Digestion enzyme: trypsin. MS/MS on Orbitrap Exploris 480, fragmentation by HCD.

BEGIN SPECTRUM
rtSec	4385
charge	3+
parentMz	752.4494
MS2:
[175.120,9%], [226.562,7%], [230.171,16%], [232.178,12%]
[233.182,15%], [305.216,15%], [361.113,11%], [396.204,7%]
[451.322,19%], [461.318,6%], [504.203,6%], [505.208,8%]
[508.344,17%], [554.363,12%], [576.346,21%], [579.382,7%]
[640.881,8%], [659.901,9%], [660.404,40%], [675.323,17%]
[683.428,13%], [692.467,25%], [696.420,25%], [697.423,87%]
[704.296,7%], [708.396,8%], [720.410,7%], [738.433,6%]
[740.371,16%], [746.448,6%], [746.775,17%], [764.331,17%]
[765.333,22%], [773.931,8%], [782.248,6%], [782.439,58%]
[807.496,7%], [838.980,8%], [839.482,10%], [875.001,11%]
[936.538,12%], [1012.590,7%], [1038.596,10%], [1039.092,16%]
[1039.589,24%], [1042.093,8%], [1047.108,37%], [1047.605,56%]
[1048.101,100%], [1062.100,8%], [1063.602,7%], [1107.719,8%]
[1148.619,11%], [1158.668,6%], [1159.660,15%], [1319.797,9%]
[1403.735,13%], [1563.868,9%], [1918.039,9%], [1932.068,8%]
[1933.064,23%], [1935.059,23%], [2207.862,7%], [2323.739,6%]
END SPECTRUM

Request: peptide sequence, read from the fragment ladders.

A neutral mass of 2254.326 Da follows from the precursor at m/z 752.4494 with charge 3+.

Series: y; read from: C-terminus; start: water plus a proton (19.018):
y1 451.322: +432.304 = K(+304.21)
y2 508.344: +57.022 = G
y3 579.382: +71.038 = A
y4 692.467: +113.085 = L/I
y5 807.496: +115.029 = D
y6 936.538: +129.042 = E
y8 1148.619: +212.081 = a gap that fits D + P (order open)
From the last y ion up to MH+: 1106.71 = a stretch of undetermined residues

We read the b series from the N-terminus, starting from a proton (1.007):
b1 461.318: +460.311 = R with the terminal +304.21
b2 576.346: +115.028 = D
b4 1107.719: +531.373 = a gap that fits K(+304.21) + V (order open)
b6 1319.797: +212.078 = a gap that fits D + P (order open)
b8 1563.868: +244.071 = a gap that fits D + E, or M(+15.99) + P (order open)

Putting the steps together: [TMTpro]-RD<gap 531.373><gap 212.078>EDLAGK[TMTpro]. This is not a full sequence. L is written for L/I.

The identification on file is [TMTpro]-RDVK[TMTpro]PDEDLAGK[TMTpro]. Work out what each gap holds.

The gap of 531.373 is VK[TMTpro], calculated 531.371.
The gap of 212.078 is PD, calculated 212.080.
Its calculated mass is 2254.310 Da, and the precursor gives 2254.326.

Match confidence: 99%
Interpreted peaks:
- b8++, 782.439
- b6++, 660.404
- y4, 692.467
- b2, 576.346
- y1, 451.322
- y2, 508.344
- p-NH3+++, 746.775
- tag ion, 305.216
- b4++, 554.363
- y6, 936.538
- y8, 1148.619
- b9++ iso1, 839.482
- b6, 1319.797
- b8, 1563.868
- b9++, 838.980
- b4, 1107.719
- b8-NH3++, 773.931
- y5, 807.496
- y3, 579.382
- p-H2O+++, 746.448
- b1, 461.318